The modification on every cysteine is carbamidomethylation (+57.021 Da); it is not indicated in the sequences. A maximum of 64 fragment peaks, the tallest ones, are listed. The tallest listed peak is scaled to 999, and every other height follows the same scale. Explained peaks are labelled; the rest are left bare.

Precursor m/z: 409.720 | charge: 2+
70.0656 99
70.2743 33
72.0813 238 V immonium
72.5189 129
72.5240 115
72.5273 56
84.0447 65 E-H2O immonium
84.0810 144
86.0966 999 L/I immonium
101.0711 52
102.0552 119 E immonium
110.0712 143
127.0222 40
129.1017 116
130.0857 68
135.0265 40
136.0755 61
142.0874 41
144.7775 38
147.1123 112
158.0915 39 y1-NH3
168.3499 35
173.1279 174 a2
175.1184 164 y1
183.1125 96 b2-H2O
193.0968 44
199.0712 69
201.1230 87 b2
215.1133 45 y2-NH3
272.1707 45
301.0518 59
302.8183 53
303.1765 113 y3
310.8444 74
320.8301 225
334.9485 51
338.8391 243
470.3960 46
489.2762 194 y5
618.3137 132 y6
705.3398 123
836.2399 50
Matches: {"LSESVAGR": "99%"}
PTMs: none
Elemental formula: C33H59N11O13
Share of listed intensity explained: 51%
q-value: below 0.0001
Source protein: Trehalose synthase (treT, A0A0K2GH21)
Residues: 23-30
Order taken from the database: L1-S2, S4-V5, A6-G7

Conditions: Sample origin: Nitrospira moscoviensis. Experimental condition: run type: fraction series; strain: M-1; genome: NZ_CP011801.1; material: cells; medium: NOB mineral salts medium with nitrite; setting: membrane bioreactor, steady state; extract: soluble protein fraction, high pH reversed-phase fractionated; fraction: high pH fraction 8. For digestion, trypsin was used. MS used: Q Exactive.